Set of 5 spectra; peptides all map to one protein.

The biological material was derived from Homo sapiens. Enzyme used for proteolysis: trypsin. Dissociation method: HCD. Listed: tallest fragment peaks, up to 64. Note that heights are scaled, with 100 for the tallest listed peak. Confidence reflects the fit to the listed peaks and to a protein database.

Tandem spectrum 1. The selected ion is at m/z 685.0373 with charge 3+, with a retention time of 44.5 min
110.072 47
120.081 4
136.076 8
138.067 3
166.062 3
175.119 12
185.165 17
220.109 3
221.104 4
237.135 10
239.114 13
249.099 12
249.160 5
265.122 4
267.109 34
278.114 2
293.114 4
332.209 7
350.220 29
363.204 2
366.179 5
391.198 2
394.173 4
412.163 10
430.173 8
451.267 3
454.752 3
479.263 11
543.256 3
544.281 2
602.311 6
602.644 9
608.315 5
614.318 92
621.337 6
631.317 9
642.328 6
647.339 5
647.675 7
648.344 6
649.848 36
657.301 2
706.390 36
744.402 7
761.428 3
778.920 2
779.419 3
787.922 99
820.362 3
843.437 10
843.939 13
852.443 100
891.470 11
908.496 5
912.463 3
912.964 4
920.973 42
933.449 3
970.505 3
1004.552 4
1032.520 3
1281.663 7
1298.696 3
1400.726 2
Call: IVHEYIGGYIFLSTRER (0.99)
Ion assignments: {"y14++": 852.443, "y13++": 787.922, "y15+++": 614.318, "imm H": 110.072, "y15++": 920.973, "y11++": 649.848, "y12++": 706.390, "int(HE)": 267.109, "b3": 350.220, "a2": 185.165, "y14-H2O++ M+1": 843.939, "int(HE-CO)": 239.114, "y1": 175.119, "int(HE-H2O)": 249.099, "y7-NH3": 891.470, "b4": 479.263, "int(VH)": 237.135, "int(HEY-H2O)": 412.163, "y14-H2O++": 843.437, "y5-NH3": 631.317, "imm Y": 136.076, "int(HEY)": 430.173, "y16+++ M+1": 647.675, "b3-H2O": 332.209, "y6-NH3": 744.402, "y11-NH3": 1281.663, "b5": 642.328, "y10++": 621.337, "y5": 648.344, "int(VHE)": 366.179, "y16+++": 647.339, "y7": 908.496, "imm F": 120.081, "int(EY)": 293.114, "y8-NH3": 1004.552, "y15-NH3++ M+1": 912.964, "int(HEYI)": 543.256, "y6": 761.428, "y15-NH3++": 912.463, "y13-H2O++ M+1": 779.419, "y16++": 970.505, "b9": 1032.520, "a4": 451.267, "y11": 1298.696, "y7++": 454.752, "int(GGY)": 278.114, "y13-H2O++": 778.920, "int(YIGG)": 391.198, "y4-NH3": 544.281}

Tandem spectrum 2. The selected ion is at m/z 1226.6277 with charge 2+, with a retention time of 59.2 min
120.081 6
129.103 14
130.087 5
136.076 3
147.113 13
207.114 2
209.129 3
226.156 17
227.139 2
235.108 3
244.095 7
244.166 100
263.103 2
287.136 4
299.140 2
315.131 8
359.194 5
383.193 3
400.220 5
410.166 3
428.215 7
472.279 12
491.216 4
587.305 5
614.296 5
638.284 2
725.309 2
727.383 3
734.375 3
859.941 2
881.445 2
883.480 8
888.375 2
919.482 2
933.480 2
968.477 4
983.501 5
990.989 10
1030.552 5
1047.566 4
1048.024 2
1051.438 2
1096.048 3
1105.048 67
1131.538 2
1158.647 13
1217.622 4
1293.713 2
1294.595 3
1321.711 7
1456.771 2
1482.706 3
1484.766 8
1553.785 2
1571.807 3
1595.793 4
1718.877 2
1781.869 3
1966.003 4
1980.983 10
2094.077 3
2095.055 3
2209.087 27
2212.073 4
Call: AGDALWLRFKYYSFFDLDPK (0.99)
Ion assignments: {"y2": 244.166, "b18++": 1105.048, "b18": 2209.087, "y2-H2O": 226.156, "y1-H2O": 129.103, "y1": 147.113, "b10": 1158.647, "y4": 472.279, "b16": 1980.983, "b16++": 990.989, "b8": 883.480, "b4": 315.131, "b12": 1484.766, "b11": 1321.711, "b5": 428.215, "b3": 244.095, "imm F": 120.081, "a5": 400.220, "b6": 614.296, "y3": 359.194, "y1-NH3": 130.087, "b9": 1030.552, "y5": 587.305, "int(FDLD)": 491.216, "parent-H2O++": 1217.622, "a4": 287.136, "y8": 968.477, "b18-H2O++": 1096.048, "y6": 734.375, "b7": 727.383, "b13": 1571.807, "int(SF)": 235.108, "imm Y": 136.076, "y10": 1294.595, "b14": 1718.877, "y9": 1131.538, "a12": 1456.771, "int(SF-CO)": 207.114, "b13-H2O": 1553.785, "y2-NH3": 227.139, "b15++": 933.480, "int(FD)": 263.103, "a11": 1293.713, "b14++": 859.941, "y7": 881.445}

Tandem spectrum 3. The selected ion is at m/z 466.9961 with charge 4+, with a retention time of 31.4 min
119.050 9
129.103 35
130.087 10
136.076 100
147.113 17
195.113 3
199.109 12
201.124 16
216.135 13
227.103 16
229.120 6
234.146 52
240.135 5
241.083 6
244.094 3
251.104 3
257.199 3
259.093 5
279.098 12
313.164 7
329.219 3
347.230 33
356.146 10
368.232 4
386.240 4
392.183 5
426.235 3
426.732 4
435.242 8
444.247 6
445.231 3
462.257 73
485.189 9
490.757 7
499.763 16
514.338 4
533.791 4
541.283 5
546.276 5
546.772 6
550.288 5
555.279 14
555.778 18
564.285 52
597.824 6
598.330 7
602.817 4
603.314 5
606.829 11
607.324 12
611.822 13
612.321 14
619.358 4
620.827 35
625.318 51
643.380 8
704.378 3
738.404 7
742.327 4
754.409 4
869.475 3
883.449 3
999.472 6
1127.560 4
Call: KKEKEPEEELYDLSK (0.99)
Ion assignments: {"imm Y": 136.076, "y4": 462.257, "y2": 234.146, "b9++": 564.285, "y5": 625.318, "b2++": 129.103, "b10++": 620.827, "y3": 347.230, "b9-H2O++ M+1": 555.778, "y1": 147.113, "int(EP)": 227.103, "b8++": 499.763, "int(LS)": 201.124, "b10-H2O++ M+1": 612.321, "b9-H2O++": 555.279, "y2-H2O": 216.135, "b10-H2O++": 611.822, "int(EP-CO)": 199.109, "int(YD)": 279.098, "int(EPE)": 356.146, "y1-NH3": 130.087, "int(EPEE)": 485.189, "b5": 643.380, "b7++": 435.242, "b8-H2O++": 490.757, "y6": 738.404, "y5++": 313.164, "int(EE-H2O)": 241.083, "y4-H2O": 444.247, "int(DL)": 229.120, "int(EE)": 259.093, "int(LYD)": 392.183, "b9": 1127.560, "b3": 386.240, "b7-NH3++": 426.732, "b4": 514.338, "b3-H2O": 368.232, "b7": 869.475, "b7-H2O++": 426.235, "y4-NH3": 445.231, "y3-H2O": 329.219, "int(YD-CO)": 251.104, "b2": 257.199}

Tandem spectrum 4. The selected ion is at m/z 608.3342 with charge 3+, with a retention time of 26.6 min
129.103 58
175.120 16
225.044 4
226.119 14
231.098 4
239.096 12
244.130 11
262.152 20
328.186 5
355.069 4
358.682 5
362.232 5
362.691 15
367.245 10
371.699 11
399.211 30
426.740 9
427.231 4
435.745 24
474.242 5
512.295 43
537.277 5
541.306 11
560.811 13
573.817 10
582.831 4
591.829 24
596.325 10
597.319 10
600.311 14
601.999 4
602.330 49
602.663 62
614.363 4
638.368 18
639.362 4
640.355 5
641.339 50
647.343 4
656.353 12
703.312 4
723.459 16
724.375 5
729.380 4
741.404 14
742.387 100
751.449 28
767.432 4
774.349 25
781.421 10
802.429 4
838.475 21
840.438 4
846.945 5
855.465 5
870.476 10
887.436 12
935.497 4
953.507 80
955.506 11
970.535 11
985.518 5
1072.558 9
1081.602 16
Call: LPRPSSLSDKTQ[Deamidated]LHSR (0.99)
Ion assignments: {"y6": 742.387, "b9": 953.507, "parent-NH3+++": 602.663, "y5": 641.339, "parent-H2O+++": 602.330, "y4": 512.295, "y3": 399.211, "b7": 751.449, "b11++": 591.829, "y7++": 435.745, "b8": 838.475, "y2": 262.152, "b6": 638.368, "b10": 1081.602, "y1": 175.120, "y6-H2O++": 362.691, "b12++": 656.353, "y6++": 371.699, "b10++": 541.306, "int(DK)": 244.130, "b14++": 781.421, "b3": 367.245, "y7": 870.476, "y7-H2O++": 426.740, "y6-H2O": 724.375, "y15++": 855.465, "y8": 985.518, "y15-NH3++": 846.945, "int(TQ[Deamidated])": 231.098, "b9-H2O": 935.497, "b12-H2O++": 647.343, "b11-H2O++": 582.831, "y7-NH3++": 427.231}

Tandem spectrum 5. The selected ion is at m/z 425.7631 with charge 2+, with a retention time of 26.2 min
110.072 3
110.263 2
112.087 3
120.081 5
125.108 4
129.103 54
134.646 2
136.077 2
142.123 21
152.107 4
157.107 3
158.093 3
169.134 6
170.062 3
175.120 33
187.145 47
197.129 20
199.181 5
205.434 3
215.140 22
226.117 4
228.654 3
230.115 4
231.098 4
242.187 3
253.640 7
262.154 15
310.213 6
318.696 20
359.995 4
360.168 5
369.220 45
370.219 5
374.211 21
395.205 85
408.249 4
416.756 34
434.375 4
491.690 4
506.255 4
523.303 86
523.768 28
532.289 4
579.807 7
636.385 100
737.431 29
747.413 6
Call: LTLKGYR (0.98)
Ion assignments: {"y5": 636.385, "y4": 523.303, "y3": 395.205, "a2": 187.145, "y6++": 369.220, "parent-H2O++": 416.756, "y1": 175.120, "y6": 737.431, "b2": 215.140, "b2-H2O": 197.129, "y5++": 318.696, "y4++": 262.154, "y4-NH3++": 253.640, "b3-H2O": 310.213, "imm R-NH3": 112.087, "int(LK)": 242.187, "y1-NH3": 158.093, "y1-H2O": 157.107, "imm Y": 136.077}

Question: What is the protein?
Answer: Fermitin family homolog 3 (FERMT3, Q86UX7).

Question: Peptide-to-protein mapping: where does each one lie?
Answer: KKEKEPEEELYDLSK (152-166), LPRPSSLSDKTQLHSR (213-228), AGDALWLRFKYYSFFDLDPK (243-262), LTLKGYR (368-374), IVHEYIGGYIFLSTRER (630-646).

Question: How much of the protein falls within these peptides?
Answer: The covered part amounts to 75 of 667 residues (11%).